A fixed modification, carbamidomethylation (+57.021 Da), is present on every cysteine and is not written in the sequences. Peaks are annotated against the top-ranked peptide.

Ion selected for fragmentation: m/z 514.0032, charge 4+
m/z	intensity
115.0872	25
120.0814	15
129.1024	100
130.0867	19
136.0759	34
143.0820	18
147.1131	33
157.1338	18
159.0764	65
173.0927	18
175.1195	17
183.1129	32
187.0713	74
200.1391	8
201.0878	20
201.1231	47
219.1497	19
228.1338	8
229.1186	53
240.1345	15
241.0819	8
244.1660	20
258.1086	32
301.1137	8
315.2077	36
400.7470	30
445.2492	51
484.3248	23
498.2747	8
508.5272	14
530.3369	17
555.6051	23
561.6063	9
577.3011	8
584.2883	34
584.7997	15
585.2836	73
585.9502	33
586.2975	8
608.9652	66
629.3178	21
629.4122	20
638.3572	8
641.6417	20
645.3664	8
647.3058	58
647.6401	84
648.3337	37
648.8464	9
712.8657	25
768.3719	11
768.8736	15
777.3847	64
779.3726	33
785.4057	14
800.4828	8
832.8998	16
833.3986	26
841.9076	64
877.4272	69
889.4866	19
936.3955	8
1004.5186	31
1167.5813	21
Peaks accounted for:
- int(AA-CO), 115.09
- y1-H2O, 129.10
- y1-NH3, 130.09
- immonium Y, 136.08
- int(AA), 143.08
- y1, 147.11
- int(DA-CO), 159.08
- int(AE-CO), 173.09
- int(DA), 187.07
- int(VQ-CO), 200.14
- int(AE), 201.09
- a2, 201.12
- int(VQ), 228.13
- b2, 229.12
- int(DAA), 258.11
- y5++, 315.21
- y7++, 445.25
- y4, 530.34
- y13+++, 561.61
- y9++, 584.29
- y14+++, 585.28
- y15+++, 608.97
- y5, 629.41
- y16+++, 647.31
- y16+++ M+1, 647.64
- y10++, 648.33
- y11++, 712.87
- y12-H2O++, 768.37
- y12-NH3++, 768.87
- y12++, 777.38
- y13-H2O++, 832.90
- y13-NH3++, 833.40
- y13++, 841.91
- y14++, 877.43
- y7, 889.49
- y8, 1004.52
- y9, 1167.58
Candidates:
* IDAAEEEKYDMEVRVQK - confident
Elemental formula: C87H141N23O32S
Theoretical neutral mass: 2051.9834 Da
Intensity explained: 76%
Cleavages seen: 13 of 16
Protein's organism: Homo sapiens

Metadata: Organism(s): Homo sapiens. The proteins had been digested by trypsin. These are HCD spectra.